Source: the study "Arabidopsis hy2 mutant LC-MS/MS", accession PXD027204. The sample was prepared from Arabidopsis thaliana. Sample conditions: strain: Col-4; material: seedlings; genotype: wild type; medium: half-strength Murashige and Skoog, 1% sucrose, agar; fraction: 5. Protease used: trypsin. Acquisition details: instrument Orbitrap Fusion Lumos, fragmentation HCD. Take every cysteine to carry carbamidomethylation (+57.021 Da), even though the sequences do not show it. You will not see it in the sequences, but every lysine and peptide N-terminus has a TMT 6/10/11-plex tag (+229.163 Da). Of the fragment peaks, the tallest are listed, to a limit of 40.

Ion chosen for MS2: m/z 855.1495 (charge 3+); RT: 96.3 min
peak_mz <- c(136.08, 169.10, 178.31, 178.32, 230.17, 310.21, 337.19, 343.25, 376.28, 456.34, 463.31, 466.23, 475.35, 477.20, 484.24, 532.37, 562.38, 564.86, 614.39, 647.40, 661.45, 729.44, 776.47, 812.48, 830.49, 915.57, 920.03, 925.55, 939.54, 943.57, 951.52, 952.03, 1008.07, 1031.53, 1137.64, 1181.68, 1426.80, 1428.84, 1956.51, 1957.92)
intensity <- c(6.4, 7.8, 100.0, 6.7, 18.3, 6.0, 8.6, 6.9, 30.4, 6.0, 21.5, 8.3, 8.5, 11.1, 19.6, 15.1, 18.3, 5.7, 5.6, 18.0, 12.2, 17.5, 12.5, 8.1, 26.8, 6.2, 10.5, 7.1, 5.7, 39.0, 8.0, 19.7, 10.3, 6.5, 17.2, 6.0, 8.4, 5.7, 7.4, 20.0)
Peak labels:
mz,ion
943.57,b7
376.28,y1
830.49,b6
463.31,y2
484.24,int(PASLD)
230.17,cleaved tag
562.38,y3
729.44,b5
1137.64,y8
776.47,y5
661.45,y4
477.20,int(DPTY)
1426.80,b12
812.48,b6-H2O
169.10,int(PA)
925.55,b7-H2O
343.25,b1
136.08,Imm-Y
915.57,a7
456.34,b2
939.54,y6
Candidate sequences:
#1 LIGTDTIPASLDPTYDVVSK: very strong, 99%
PTMs: only the fixed ones
Formula: C110[13C]8H193N23[15N]2O37
Calculated mass: 2562.4198 Da
Precursor mass error: +2.7 ppm
Share of listed intensity explained: 53%
Cleavages seen: 12 of 19
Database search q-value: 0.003
Precursor neutral mass: 2562.427 Da